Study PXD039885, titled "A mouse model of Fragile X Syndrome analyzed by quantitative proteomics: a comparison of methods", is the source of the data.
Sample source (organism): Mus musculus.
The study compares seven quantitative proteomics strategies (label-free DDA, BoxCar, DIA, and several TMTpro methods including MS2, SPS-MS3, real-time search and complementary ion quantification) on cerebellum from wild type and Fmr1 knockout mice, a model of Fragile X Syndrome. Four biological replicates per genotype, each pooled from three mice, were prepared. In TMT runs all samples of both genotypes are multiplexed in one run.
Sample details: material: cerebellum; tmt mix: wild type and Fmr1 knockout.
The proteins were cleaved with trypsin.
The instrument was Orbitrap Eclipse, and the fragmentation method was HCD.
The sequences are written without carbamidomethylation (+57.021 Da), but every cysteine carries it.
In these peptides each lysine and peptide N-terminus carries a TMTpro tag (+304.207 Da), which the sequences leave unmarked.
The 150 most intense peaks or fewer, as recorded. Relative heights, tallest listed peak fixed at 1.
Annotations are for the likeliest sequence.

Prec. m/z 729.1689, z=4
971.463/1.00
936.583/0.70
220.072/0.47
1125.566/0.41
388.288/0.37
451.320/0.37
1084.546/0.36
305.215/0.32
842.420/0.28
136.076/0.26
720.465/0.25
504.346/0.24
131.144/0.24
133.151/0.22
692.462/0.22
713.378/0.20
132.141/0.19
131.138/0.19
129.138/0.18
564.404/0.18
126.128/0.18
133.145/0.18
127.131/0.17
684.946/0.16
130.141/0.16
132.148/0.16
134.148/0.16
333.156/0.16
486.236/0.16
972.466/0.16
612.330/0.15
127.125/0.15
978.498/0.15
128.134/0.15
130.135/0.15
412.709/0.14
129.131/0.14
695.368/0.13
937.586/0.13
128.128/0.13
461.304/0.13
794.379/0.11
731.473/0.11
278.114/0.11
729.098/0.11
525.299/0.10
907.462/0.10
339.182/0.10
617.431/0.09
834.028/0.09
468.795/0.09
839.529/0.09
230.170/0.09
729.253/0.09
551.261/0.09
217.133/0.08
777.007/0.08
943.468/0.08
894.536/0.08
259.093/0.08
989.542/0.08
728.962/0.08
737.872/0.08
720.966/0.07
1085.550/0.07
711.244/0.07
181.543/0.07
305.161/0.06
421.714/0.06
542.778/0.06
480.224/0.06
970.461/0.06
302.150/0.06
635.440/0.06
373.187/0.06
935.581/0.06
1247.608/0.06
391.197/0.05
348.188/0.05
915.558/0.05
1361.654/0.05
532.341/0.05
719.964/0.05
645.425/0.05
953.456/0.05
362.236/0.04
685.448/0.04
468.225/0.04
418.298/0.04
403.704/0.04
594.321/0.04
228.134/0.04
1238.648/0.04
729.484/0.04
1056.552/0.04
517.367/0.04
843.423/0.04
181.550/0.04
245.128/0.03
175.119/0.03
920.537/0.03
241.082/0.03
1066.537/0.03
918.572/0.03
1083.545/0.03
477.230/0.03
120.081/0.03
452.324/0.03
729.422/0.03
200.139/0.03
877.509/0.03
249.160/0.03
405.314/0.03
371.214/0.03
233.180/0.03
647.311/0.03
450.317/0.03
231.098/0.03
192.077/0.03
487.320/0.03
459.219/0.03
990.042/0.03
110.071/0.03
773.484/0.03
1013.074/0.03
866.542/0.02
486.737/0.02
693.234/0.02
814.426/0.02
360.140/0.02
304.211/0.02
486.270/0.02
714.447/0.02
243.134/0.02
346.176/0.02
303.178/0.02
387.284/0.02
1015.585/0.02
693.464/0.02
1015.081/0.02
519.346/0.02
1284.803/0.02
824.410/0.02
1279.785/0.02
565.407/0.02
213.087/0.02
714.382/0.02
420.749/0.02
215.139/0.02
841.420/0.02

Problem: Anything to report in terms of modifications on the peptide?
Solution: Negative.

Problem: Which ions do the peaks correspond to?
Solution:
451.320  y1 +K
564.404  y2 +L
635.440  y3 +A
692.462  y4 +G
839.529  y5 +F
936.583  y6 +P
468.795  y6^2
684.946  y7^2 +K
720.465  y8^2 +A
777.007  y9^2 +L
834.028  y10^2 +N
915.558  y11^2 +Y
362.236  b1 +G
525.299  b2 +Y
612.330  b3 +S
713.378  b4 +T
842.420  b5 +E
971.463  b6 +E
1084.546  b7 +I
1247.608  b8 +Y
1361.654  b9 +N
989.542  b12^2 +LAK
617.431  y3-18
594.321  b3-18
695.368  b4-18
824.410  b5-18
953.456  b6-18
1066.537  b7-18
814.426  a5
943.468  a6
1056.552  a7
200.139  int. NL-28
213.087  int. TE-18
215.139  int. EI-28
217.133  int. PF-28
228.134  int. NL
231.098  int. TE
241.082  int. EE-18
243.134  int. EI
245.128  int. PF
259.093  int. EE
278.114  int. YN
302.150  int. PFG
360.140  int. TEE
373.187  int. PFGA
391.197  int. IYN
486.270  int. PFGAL
504.346  int. AK
731.473  int. NLAK
120.081  F immonium
136.076  Y immonium
305.215  cleaved tag
126.128  reporter ion
127.125  reporter ion
127.131  reporter ion
128.128  reporter ion
128.134  reporter ion
129.131  reporter ion
129.138  reporter ion
130.135  reporter ion
130.141  reporter ion
131.138  reporter ion
131.144  reporter ion
132.141  reporter ion
132.148  reporter ion
133.145  reporter ion
133.151  reporter ion
134.148  reporter ion
452.324  y1 13C
565.407  y2 13C
685.448  y7^2 13C
693.464  y4 13C
714.382  b4 13C
720.966  y8^2 13C
843.423  b5 13C
937.586  y6 13C
972.466  b6 13C
990.042  b12^2 13C
1085.550  b7 13C

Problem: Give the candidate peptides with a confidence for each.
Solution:
1. GYSTEEIYNLAKPFGALK (99%)

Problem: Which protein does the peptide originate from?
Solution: Zinc finger protein 638 (Znf638, Q61464), residues 913 to 930; number of other genes with the same peptide: 1.